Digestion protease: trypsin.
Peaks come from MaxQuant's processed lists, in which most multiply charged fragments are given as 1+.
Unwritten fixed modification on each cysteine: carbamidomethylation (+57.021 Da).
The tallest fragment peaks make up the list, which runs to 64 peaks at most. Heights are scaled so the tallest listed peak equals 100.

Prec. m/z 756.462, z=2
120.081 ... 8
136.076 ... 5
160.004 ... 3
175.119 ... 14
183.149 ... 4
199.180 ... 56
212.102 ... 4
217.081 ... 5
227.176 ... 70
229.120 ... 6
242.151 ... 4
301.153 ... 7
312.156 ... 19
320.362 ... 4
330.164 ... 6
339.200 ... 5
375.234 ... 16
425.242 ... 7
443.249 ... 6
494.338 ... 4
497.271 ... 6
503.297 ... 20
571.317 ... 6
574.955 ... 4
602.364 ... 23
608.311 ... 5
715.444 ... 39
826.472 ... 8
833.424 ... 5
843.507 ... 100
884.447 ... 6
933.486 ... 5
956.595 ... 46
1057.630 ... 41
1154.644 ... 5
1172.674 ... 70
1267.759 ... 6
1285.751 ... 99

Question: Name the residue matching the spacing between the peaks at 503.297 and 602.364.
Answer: Difference 99.067, in line with valine (V) (residue mass 99.068).

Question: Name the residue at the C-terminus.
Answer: Arginine, symbol R.

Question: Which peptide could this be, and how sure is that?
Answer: ILLDTIQLVQSLR (confident, 99%)

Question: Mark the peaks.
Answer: 843.51 [y_7+], 1285.75 [y_11+], 1172.67 [y_10+], 227.18 [b_2+], 199.18 [a_2+], 956.60 [y_8+], 1057.63 [y_9+], 715.44 [y_6+], 602.36 [y_5+], 503.30 [y_4+], 312.16 [internal LDT-H2O], 375.23 [y_3+], 175.12 [y_1+], 826.47 [y_7-NH3+], 330.16 [internal LDT], 443.25 [internal LLDT], 1267.76 [y_11-H2O+], 229.12 [internal LD], 1154.64 [y_10-H2O+], 217.08 [internal DT], 242.15 [internal IQ]